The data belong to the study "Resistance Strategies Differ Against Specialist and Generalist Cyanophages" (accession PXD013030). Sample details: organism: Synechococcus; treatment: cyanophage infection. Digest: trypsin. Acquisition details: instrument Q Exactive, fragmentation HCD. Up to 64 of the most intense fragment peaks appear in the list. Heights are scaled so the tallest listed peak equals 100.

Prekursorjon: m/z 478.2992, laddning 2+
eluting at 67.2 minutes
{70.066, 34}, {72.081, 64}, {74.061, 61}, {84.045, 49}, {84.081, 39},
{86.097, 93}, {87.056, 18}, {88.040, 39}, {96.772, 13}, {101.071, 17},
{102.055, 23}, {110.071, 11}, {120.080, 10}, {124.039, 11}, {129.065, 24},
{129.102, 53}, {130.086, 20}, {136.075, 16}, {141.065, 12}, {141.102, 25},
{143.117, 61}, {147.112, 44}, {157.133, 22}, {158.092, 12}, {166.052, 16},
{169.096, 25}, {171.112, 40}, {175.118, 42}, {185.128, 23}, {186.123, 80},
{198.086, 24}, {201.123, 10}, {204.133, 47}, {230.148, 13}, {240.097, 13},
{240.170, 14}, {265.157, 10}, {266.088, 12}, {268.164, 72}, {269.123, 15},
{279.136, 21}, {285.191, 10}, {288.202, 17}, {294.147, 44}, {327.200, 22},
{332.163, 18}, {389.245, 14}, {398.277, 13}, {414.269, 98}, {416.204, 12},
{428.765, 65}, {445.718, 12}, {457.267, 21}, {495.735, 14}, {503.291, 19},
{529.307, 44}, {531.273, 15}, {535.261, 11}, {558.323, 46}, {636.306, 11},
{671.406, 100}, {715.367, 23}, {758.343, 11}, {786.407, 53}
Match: VK[Carbamidomethyl]ITGPVGK
How sure: 65%
Could also be: [Carbamidomethyl]-VKITGPVGK (5%)
Positional isomers that this scan does not fully resolve.
Marked peaks under the best match: 147.11 [y1], 204.13 [y2], 558.32 [y6], 671.41 [y7], 428.77 [y8^2], 285.19 [b2], 398.28 [b3], 327.20 [b6^2], 129.10 [y1-H2O], 130.09 [y1-NH3], 186.12 [y2-H2O], 268.16 [b2-NH3], 70.07 [immonium P], 72.08 [immonium V], 74.06 [immonium T], 84.08 [immonium K-NH3], 86.10 [immonium L/I]